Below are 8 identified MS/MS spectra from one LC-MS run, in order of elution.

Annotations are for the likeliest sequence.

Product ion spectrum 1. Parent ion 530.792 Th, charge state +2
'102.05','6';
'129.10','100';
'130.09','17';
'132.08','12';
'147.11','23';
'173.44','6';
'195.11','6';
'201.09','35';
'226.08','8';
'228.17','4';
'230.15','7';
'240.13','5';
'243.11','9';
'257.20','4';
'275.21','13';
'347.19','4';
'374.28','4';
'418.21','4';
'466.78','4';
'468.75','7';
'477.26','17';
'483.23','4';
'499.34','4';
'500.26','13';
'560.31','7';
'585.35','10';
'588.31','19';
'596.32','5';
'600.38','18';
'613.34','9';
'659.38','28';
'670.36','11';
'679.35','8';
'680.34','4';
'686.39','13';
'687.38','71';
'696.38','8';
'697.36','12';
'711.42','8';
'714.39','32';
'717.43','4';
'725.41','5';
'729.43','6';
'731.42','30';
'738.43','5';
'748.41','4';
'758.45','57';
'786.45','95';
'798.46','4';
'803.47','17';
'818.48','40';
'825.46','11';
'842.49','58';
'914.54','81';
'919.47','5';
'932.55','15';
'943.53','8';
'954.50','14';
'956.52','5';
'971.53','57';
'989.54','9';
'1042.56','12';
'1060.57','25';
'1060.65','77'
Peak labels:
- y3 +KEA, 347.19
- y6 +RIT, 717.43
- y7 +T, 818.48
- b2 +NQ, 243.11
- b4 +TR, 500.26
- b5 +I, 613.34
- b6 +T, 714.39
- b7 +K, 842.49
- b8 +E, 971.53
- y2-H2O, 201.09
- b2-NH3, 226.08
- b4-NH3, 483.23
- b5-NH3, 596.32
- b6-H2O, 696.38
- b6-NH3, 697.36
- b7-NH3, 825.46
- b8-NH3, 954.50
- b8-H2O++, 477.26
- a5, 585.35
- a6, 686.39
- a8, 943.53
- parent, 1060.57
- internal RITK, 499.34
- imm. E, 102.05
Suggested sequence: NQTRITKEA
Confidence in the match: confident, 99%
Modified residues: none | Backbone bonds with an ion: 7 of 8 | Residues whose order the peaks leave open: N1-Q2
Probable second peptide in the scan: SSSRAVVVKK, 2+, precursor 530.83. Ions: y1 147.11, y2 275.21, y3 374.28, b4 418.21, b6 588.31, b7 687.38, b8 786.45, b9 914.54

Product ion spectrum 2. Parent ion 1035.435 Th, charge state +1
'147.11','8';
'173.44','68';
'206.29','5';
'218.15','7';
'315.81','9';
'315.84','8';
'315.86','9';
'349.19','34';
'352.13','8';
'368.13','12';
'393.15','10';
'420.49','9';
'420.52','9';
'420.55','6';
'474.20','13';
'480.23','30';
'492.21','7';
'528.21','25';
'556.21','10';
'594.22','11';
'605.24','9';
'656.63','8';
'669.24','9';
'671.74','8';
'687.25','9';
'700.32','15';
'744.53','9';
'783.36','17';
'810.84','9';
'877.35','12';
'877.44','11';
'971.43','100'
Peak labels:
- y1 +K, 147.11
- y2 +A, 218.15
- y3 +M, 349.19
- y4 +M, 480.23
- y6 +GY, 700.32
- b4, 393.15
- b5 +Y, 556.21
- b6 +M, 687.25
- y7-CH4SO, 783.36
- b5-CH4SO, 492.21
- b6-H2O, 669.24
- a5, 528.21
- parent-CH4SO, 971.43
- internal GYM, 352.13
- internal M[Oxidation]GY, 368.13
Suggested sequence: STM[Oxidation]GYMMAK
Confidence in the match: confident, 99%
Modified residues: oxidation on M3 | Backbone bonds with an ion: 6 of 8 | Residues whose order the peaks leave open: S1-M3

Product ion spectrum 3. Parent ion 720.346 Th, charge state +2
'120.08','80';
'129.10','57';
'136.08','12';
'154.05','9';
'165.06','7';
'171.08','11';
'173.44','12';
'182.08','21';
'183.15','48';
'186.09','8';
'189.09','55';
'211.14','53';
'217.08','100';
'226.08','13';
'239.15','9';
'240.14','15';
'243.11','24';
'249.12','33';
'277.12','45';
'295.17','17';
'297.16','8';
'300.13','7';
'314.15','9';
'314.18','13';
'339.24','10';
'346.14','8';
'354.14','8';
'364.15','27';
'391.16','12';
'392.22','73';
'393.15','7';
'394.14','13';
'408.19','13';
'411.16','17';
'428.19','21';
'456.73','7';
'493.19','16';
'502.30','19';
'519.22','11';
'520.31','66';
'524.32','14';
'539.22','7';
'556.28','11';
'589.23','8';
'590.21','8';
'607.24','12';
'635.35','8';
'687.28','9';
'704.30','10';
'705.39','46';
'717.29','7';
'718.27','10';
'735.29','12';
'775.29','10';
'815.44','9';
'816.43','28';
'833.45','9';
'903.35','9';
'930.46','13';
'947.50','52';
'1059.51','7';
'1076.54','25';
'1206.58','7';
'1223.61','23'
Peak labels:
- y1 +Y, 182.08
- y2 +L, 295.17
- y3 +P, 392.22
- y4 +K, 520.31
- y6 +GQ, 705.39
- y7 +Q, 833.45
- y8 +N, 947.50
- y9 +E, 1076.54
- y10 +F, 1223.61
- b2 +SE, 217.08
- b3 +F, 364.15
- b4 +E, 493.19
- b5 +N, 607.24
- b6 +Q, 735.29
- y4-H2O, 502.30
- y7-NH3, 816.43
- y8-NH3, 930.46
- y9-NH3, 1059.51
- y10-NH3, 1206.58
- b3-H2O, 346.14
- b5-H2O, 589.23
- b5-NH3, 590.21
- b6-H2O, 717.29
- b6-NH3, 718.27
- b7-NH3, 775.29
- b8-NH3, 903.35
- a2, 189.09
- internal PL-CO, 183.15
- internal QG, 186.09
- internal PL, 211.14
- internal NQ, 243.11
- internal EF-CO, 249.12
- internal EF, 277.12
- internal NQG, 300.13
- internal QGQ, 314.15
- internal GQK, 314.18
- internal KPL, 339.24
- internal FEN, 391.16
- internal NQGQ, 428.19
- internal FENQ, 519.22
- imm. F, 120.08
- imm. Y, 136.08
Suggested sequence: SEFENQGQKPLY
Confidence in the match: confident, 99%
Modified residues: none | Backbone bonds with an ion: 9 of 11 | Residues whose order the peaks leave open: S1-E2, G7-Q8

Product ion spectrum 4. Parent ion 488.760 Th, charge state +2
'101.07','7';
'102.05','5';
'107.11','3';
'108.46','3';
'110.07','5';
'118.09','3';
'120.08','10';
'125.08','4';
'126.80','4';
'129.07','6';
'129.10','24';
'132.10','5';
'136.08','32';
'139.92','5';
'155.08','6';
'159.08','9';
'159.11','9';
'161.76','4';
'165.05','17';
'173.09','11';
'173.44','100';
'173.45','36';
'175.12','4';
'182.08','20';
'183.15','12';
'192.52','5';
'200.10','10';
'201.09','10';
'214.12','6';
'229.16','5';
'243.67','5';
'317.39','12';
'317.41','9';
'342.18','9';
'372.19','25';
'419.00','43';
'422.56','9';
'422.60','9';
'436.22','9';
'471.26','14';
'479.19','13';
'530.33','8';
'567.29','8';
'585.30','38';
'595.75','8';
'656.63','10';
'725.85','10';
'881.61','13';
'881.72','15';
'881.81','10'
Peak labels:
- y1 +Y, 182.08
- b2 +AT, 173.09
- b4 +AQ, 372.19
- b5 +V, 471.26
- b6 +N, 585.30
- b2-H2O, 155.08
- b6-H2O, 567.29
- internal QVN, 342.18
- imm. Q, 101.07
- imm. Y, 136.08
Suggested sequence: ATAQVNPLY
Confidence in the match: confident, 99%
Modified residues: none | Backbone bonds with an ion: 5 of 8 | Residues whose order the peaks leave open: A1-T2, A3-Q4, P7-L8

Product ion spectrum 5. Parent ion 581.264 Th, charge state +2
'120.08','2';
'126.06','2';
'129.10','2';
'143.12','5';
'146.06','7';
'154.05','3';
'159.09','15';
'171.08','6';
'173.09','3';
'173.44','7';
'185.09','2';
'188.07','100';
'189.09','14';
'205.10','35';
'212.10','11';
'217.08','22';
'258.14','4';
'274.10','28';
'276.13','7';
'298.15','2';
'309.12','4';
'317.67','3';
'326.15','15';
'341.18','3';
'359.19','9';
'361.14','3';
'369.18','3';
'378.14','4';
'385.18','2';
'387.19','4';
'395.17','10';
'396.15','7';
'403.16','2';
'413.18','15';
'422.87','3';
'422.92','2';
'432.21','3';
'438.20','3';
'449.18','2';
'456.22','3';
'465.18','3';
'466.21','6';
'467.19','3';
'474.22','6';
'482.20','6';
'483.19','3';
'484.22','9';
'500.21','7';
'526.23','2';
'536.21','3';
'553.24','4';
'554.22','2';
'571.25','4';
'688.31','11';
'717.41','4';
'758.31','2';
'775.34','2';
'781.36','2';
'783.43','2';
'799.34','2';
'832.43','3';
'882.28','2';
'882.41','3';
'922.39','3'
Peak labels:
- y1 +W, 205.10
- y2 +A, 276.13
- y6, 688.31
- y7 +S, 775.34
- b2 +SE, 217.08
- b3 +G, 274.10
- b4 +I, 387.19
- b5 +S, 474.22
- y7-NH3, 758.31
- b4-H2O, 369.18
- a2, 189.09
- a4, 359.19
- internal GIS, 258.14
- internal PNN, 326.15
- internal SPNN, 413.18
- internal PNNSA, 484.22
- imm. W, 159.09
Suggested sequence: SEGISPNNSAW
Confidence in the match: confident, 99%
Modified residues: none | Backbone bonds with an ion: 6 of 10 | Residues whose order the peaks leave open: S1-E2, P6-S9

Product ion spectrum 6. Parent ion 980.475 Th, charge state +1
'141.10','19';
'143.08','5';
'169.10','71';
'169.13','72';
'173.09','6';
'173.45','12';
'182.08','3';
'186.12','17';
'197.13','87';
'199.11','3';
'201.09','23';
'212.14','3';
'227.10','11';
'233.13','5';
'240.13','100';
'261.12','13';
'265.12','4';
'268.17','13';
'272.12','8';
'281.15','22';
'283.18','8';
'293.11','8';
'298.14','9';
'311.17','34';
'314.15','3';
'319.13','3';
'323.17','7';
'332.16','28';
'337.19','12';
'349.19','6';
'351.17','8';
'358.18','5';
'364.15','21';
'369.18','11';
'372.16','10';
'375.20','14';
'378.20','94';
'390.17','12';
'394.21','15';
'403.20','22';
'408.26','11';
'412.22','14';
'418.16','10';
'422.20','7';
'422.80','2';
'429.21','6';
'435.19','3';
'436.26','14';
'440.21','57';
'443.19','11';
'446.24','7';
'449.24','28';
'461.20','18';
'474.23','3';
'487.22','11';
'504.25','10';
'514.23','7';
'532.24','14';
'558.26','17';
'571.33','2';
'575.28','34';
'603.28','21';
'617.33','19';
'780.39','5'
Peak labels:
- y1 +Y, 182.08
- y2 +V, 281.15
- y3 +P, 378.20
- y4 +A, 449.24
- y6 +PA, 617.33
- y7 +Y, 780.39
- b2 +AE, 201.09
- b3 +Y, 364.15
- b4 +P, 461.20
- b5 +A, 532.24
- b6 +A, 603.28
- b4-H2O, 443.19
- b5-H2O, 514.23
- a2, 173.09
- a5, 504.25
- a6, 575.28
- internal PAA, 240.13
- internal APV, 268.17
- internal YPA, 332.16
- internal PAAP, 337.19
- internal EYP-H2O, 372.16
- internal EYP, 390.17
- internal YPAA, 403.20
- internal PAAPV, 436.26
Suggested sequence: AEYPAAPVY
Confidence in the match: confident, 99%
Modified residues: none | Backbone bonds with an ion: 7 of 8 | Residues whose order the peaks leave open: A1-E2

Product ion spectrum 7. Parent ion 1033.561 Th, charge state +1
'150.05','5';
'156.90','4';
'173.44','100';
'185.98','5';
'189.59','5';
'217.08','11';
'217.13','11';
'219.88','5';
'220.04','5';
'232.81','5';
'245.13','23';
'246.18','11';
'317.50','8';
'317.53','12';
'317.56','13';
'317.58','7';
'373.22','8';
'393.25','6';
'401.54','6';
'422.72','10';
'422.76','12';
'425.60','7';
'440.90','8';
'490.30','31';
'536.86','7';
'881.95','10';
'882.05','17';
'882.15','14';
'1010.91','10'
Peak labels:
- y2 +KV, 246.18
- y3 +F, 393.25
- y4 +P, 490.30
- b2 +SE, 217.08
Suggested sequence: SELDVPFKV
Confidence in the match: confident, 99%
Modified residues: none | Backbone bonds with an ion: 4 of 8 | Residues whose order the peaks leave open: S1-E2, L3-V5, K8-V9

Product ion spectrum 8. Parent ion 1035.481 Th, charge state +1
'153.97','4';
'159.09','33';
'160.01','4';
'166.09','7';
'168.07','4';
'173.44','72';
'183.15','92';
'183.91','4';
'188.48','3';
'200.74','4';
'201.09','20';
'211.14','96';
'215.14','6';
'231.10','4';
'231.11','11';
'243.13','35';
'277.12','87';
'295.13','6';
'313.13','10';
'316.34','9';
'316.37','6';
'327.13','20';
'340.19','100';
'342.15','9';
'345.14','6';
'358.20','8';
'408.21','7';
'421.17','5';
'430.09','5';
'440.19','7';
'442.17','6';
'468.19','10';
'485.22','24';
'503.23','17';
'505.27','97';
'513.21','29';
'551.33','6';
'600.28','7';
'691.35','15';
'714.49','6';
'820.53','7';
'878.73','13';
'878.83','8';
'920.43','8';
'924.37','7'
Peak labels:
- y1 +F, 166.09
- y2 +E, 295.13
- y3 +L, 408.21
- y4 +P, 505.27
- y5 +W, 691.35
- b2 +AE, 201.09
- b4 +GS, 345.14
- y2-H2O, 277.12
- b4-H2O, 327.13
- b5-H2O, 513.21
- internal PLE, 340.19
- imm. W, 159.09
Suggested sequence: AEGSWPLEF
Confidence in the match: confident, 99%
Modified residues: none | Backbone bonds with an ion: 6 of 8 | Residues whose order the peaks leave open: A1-E2, G3-S4

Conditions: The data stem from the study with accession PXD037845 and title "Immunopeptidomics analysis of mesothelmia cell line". Source organism: Homo sapiens. HLA class I immunopeptidome of a patient-derived epithelioid mesothelioma cell line, explored to find candidate tumor antigens (cancer testis antigens, endogenous retrovirus-derived and modified peptides) for vaccines. HLA-I peptides were immunoprecipitated from one cell line and fractionated into 10 pooled RP-HPLC fractions, each analysed by LC-MS/MS. Cryomilled cells lysed in IGEPAL buffer; HLA-I complexes captured with W6/32 antibody, eluted with 10% acetic acid, RP-HPLC fractionated into 48 fractions concatenated to 10; nanoLC C18 Orbitrap Fusion DDA, HCD, no enzyme. Digestion protocol: none (no protease). Spectra from Orbitrap Fusion.